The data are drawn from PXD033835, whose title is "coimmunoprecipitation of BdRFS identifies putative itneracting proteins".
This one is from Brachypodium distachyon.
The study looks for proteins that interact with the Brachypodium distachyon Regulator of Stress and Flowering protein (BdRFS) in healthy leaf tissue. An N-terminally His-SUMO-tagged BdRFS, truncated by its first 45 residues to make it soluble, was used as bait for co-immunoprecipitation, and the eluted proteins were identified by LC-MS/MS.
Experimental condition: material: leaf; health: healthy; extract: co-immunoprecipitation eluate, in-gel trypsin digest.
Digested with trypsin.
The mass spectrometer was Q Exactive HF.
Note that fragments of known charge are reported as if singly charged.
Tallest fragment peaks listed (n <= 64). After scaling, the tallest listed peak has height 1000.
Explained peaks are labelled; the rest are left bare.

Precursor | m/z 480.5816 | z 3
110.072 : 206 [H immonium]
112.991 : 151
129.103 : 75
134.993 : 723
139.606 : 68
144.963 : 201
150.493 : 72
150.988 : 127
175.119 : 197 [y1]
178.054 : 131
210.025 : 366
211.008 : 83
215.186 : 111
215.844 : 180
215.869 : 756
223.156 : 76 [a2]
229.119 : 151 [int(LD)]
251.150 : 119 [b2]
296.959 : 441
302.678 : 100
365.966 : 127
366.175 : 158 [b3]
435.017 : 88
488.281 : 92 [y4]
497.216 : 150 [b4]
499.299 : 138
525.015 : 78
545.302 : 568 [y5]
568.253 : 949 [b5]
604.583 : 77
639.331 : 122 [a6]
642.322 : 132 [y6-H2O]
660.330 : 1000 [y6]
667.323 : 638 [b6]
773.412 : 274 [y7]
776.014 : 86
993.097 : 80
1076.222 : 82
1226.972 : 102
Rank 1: HLDMAVLDGS[Formyl]VVR
Est. probability: 0.85
Other possibilities: n/a
Modified residues: formylation on S10 | Chemical formula: C61H102N18O20S | Share of listed intensity explained: 52% | Precursor neutral mass: 1438.723 Da | Order not shown by the fragments: H1-L2, S10-V12